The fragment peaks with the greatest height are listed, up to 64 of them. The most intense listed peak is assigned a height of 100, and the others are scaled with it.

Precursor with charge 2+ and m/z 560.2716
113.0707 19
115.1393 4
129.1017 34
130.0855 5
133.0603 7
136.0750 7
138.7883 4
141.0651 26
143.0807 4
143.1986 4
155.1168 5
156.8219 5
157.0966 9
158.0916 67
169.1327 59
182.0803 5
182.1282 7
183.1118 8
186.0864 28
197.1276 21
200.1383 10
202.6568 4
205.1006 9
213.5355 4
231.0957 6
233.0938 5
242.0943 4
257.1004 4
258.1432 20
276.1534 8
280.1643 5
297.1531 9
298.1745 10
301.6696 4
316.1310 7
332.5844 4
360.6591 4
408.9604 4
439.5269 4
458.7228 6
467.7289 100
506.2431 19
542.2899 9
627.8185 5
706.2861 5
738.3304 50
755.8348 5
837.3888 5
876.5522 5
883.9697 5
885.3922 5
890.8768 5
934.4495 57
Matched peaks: 276.1534: y2 | 506.2431: y4 | 738.3304: y6 | 934.4495: y8 | 467.7289: y8++ | 186.0864: b2 | 129.1017: y1-H2O | 130.0855: y1-NH3 | 258.1432: y2-H2O | 458.7228: y8-H2O++ | 158.0916: a2 | 169.1327: internal PV-CO | 197.1276: internal PV | 205.1006: internal TM-CO | 231.0957: internal TE | 233.0938: internal TM | 280.1643: internal PVT-H2O | 298.1745: internal PVT
Potential peptides:
1) NAPVTMTEEK (very strong, 99%)
Modified residues: none | Formula: C46H78N12O18S | Precursor mass error: +0.8 ppm | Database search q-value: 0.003 | Protein match: Bm2739 (bma-hrpl-1, A0A0I9N3M8) | Protein positions: 479-488 | Precursor neutral mass: 1118.529 Da | Specificity: one end was not made by the enzyme | Order not fixed by the main ion series: N1-A2, P3-V4, T5-M6, T7-E8, E9-K10

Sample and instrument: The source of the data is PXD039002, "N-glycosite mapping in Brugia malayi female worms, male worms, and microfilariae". Taxon: Brugia malayi. The sample: material: whole worms; time: adult female; treatment: PNGase F deglycosylation in 18O water; extract: total tryptic peptides (no enrichment). Proteolysis was carried out with trypsin. Mass spectrometer: Q Exactive. Fragmentation method: HCD.